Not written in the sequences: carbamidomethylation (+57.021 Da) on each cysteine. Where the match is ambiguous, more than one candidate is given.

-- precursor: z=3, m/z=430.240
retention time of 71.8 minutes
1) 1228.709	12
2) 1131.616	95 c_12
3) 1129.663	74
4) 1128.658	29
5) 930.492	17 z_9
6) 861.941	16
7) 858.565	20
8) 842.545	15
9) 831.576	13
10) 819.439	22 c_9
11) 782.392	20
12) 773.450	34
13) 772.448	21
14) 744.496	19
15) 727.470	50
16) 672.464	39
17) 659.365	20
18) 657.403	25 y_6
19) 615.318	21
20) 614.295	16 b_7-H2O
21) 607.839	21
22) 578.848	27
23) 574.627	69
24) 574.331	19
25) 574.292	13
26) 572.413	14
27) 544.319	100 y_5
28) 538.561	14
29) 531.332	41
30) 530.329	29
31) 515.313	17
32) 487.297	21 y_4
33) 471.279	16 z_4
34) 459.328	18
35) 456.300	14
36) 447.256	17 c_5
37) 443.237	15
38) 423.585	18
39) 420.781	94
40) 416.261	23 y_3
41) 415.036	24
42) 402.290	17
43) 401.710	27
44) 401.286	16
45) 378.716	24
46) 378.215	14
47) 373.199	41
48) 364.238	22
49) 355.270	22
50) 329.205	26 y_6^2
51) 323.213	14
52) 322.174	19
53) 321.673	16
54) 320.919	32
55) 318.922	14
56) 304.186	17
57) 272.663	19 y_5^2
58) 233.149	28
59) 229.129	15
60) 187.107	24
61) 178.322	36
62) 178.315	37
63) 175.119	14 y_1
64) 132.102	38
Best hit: LAGTSAMIGALQR, confident, 98%
Molecular formula: C54H97N17O17S
Calculated mass: 1287.6969 Da
Cleavages seen: 7 of 12
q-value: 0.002
Measured neutral mass: 1287.698 Da

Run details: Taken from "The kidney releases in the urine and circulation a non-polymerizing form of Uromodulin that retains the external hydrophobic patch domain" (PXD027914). The sample: organism: Homo sapiens; method: Orbitrap Fusion Lumos, trypsin digest, EThcD. The enzyme used for digestion was trypsin. Fragmentation method: EThcD.